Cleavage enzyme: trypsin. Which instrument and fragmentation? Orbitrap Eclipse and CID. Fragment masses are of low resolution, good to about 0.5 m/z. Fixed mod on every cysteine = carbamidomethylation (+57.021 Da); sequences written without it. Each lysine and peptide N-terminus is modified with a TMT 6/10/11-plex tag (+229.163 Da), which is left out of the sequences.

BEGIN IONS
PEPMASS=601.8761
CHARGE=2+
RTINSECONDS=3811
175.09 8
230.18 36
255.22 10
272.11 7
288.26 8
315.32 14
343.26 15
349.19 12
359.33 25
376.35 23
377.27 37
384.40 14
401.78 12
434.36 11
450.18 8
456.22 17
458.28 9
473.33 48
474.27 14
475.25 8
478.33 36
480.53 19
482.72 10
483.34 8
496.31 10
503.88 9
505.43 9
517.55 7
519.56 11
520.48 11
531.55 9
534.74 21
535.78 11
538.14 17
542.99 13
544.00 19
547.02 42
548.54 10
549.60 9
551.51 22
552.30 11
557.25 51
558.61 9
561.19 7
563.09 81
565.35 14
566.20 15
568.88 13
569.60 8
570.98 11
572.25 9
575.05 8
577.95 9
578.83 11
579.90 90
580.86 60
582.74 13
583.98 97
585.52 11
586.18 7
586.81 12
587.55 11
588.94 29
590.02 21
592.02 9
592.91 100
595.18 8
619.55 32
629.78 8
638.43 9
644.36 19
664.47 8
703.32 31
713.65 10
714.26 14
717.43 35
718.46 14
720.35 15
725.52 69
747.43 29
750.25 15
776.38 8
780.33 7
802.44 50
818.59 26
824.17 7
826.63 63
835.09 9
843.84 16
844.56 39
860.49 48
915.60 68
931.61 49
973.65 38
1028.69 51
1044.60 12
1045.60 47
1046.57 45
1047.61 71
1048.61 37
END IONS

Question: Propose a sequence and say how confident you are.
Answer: FTPGAVLLR (strong); else ILQYALPR (very weak)
More than one peptide fits the precursor and some of the fragments.

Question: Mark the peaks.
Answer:
y1 175.09
y2 288.26
a1 349.19
b1 377.27
b2 478.33
y4-NH3 483.34
p-H2O++ 592.91
b5 703.32
y7 725.52
b6 802.44
y8 826.63
b7 915.60
b8 1028.69

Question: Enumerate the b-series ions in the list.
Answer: b1, b2, b5, b6, b7 and b8.

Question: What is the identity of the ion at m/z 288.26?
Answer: m/z 288.26 corresponds to y2, i.e. the last 2 residues (LR), charge 1+.